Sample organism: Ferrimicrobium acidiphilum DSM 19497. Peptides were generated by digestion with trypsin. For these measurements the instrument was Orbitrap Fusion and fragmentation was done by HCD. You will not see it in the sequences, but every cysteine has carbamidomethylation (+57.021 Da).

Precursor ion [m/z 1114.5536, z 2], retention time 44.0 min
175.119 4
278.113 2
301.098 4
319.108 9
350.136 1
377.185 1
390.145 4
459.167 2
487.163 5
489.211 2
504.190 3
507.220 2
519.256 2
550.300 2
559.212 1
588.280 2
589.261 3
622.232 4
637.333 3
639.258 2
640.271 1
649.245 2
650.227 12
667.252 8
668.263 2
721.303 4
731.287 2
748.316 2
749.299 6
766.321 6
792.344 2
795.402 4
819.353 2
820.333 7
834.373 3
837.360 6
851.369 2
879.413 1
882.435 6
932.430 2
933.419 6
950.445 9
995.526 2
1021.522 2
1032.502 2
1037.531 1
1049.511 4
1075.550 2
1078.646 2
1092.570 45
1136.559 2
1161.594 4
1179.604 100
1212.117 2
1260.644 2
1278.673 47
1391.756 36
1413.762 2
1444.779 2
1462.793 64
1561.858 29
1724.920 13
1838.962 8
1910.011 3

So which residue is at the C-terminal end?
R, that is, arginine.

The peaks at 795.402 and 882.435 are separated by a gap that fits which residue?
The spacing comes out at 87.033. That corresponds to serine (S), residue mass 87.032.

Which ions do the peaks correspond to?
175.119 is y1 +R | 550.300 is y4 +FID | 637.333 is y5 +S | 795.402 is y7 +GT | 882.435 is y8 +S | 995.526 is y9 +L | 1092.570 is y10 +P | 1179.604 is y11 +S | 1278.673 is y12 +V | 1391.756 is y13 +L | 1462.793 is y14 +A | 1561.858 is y15 +V | 1724.920 is y16 +Y | 1838.962 is y17 +N | 1910.011 is y18 +A | 319.108 is b3 +CSA | 390.145 is b4 +A | 504.190 is b5 +N | 667.252 is b6 +Y | 766.321 is b7 +V | 837.360 is b8 +A | 950.445 is b9 +L | 1049.511 is b10 +V | 1075.550 is y10-NH3 | 1161.594 is y11-H2O | 1444.779 is y14-H2O | 301.098 is b3-H2O | 487.163 is b5-NH3 | 649.245 is b6-H2O | 650.227 is b6-NH3 | 748.316 is b7-H2O | 749.299 is b7-NH3 | 819.353 is b8-H2O | 820.333 is b8-NH3 | 932.430 is b9-H2O | 933.419 is b9-NH3 | 639.258 is a6 | 1021.522 is a10 | 278.113 is internal NY | 377.185 is internal NYV

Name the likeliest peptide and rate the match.
CSAANYVALVSPLSGTSFIDR, probability 0.99